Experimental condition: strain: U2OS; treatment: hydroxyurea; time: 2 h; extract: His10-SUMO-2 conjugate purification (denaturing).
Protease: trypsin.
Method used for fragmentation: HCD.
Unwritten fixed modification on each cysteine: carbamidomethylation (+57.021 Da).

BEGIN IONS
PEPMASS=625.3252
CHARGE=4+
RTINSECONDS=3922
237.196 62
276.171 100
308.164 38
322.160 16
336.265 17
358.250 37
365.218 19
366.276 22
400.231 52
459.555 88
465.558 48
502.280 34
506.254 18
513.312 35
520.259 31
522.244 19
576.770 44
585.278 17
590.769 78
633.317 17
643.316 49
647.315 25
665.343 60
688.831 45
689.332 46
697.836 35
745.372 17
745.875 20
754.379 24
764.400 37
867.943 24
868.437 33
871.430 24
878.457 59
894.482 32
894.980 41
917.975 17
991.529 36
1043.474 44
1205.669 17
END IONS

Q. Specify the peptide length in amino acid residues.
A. The peptide is 21 residues long.

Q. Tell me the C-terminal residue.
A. Lysine (K).

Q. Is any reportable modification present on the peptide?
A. No, nothing to report.

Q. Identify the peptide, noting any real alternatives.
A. MRFAHIDGDHLTLLNVYHAFK
ID confidence: 99%

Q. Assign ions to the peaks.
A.
365.218  y3
502.280  y4
665.343  y5
764.400  y6
878.457  y7
991.529  y8
1205.669  y10
506.254  b4
643.316  b5
322.160  b5^2+
871.430  b7
1043.474  b9
522.244  b9^2+
590.769  b10^2+
647.315  b11^2+
697.836  b12^2+
465.558  b12^3+
754.379  b13^2+
867.943  b15^2+
276.171  y2-H2O
688.831  b12-H2O^2+
689.332  b12-NH3^2+
745.372  b13-H2O^2+
745.875  b13-NH3^2+

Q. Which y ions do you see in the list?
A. y3, y4, y5, y6, y7, y8 and y10.

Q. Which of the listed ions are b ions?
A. b4, b5, b7, b9, b10, b11, b12, b13 and b15.

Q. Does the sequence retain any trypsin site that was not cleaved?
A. The enzyme failed to cut after R2, giving a count of 1.